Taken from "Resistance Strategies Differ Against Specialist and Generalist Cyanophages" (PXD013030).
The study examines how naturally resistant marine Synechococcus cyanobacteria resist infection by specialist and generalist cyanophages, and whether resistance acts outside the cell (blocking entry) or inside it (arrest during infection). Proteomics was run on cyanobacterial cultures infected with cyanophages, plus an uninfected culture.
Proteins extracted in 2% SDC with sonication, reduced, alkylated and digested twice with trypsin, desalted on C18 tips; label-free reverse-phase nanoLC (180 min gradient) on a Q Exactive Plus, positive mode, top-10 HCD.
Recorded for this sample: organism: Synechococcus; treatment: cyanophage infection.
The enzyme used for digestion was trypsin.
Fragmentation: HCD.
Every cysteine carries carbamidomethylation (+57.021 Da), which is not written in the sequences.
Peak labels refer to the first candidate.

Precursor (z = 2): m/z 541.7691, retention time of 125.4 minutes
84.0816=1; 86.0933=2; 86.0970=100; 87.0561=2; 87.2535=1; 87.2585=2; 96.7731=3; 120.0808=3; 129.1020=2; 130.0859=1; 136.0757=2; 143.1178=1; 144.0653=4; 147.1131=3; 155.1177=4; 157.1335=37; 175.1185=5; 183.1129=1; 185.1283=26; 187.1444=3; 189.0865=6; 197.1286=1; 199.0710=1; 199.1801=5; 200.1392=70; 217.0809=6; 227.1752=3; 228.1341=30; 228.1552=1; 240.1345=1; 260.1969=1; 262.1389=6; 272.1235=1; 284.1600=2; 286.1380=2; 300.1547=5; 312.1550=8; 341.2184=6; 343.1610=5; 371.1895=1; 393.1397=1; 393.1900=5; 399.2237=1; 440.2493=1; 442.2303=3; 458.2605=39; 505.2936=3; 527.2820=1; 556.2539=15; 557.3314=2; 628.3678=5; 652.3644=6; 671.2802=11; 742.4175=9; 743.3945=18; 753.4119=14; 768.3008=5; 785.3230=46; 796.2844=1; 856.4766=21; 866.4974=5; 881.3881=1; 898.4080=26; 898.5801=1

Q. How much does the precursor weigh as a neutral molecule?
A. In daltons, 1081.524, from (m/z − 1.00728) × 2.

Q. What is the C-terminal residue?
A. R (arginine).

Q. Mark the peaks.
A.
m/z 175.1185: y1 +R
m/z 393.1900: y3 +MS
m/z 556.2539: y4 +Y
m/z 671.2802: y5 +D
m/z 785.3230: y6 +N
m/z 898.4080: y7 +I
m/z 185.1283: b2 +AL
m/z 527.2820: b5 +IND
m/z 768.3008: y6-NH3
m/z 881.3881: y7-NH3
m/z 157.1335: a2
m/z 199.1801: LI-CO internal
m/z 200.1392: IN-CO internal
m/z 227.1752: LI internal
m/z 228.1341: IN internal
m/z 341.2184: LIN internal
m/z 343.1610: IND internal
m/z 393.1397: NDY internal
m/z 86.0970: L/I immonium
m/z 87.0561: N immonium
m/z 136.0757: Y immonium

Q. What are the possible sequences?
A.
1) ALINDYMSR (confidence 99%)

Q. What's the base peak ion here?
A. The ion L/I immonium gives the peak at m/z 86.0970; it corresponds to the immonium ion of leucine or isoleucine.

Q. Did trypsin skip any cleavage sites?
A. Missed sites: 0.

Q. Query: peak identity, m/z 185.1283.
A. m/z 185.1283 is due to b2, that is, the first 2 residues (AL), charge 1+.

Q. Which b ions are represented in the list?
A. b2 and b5.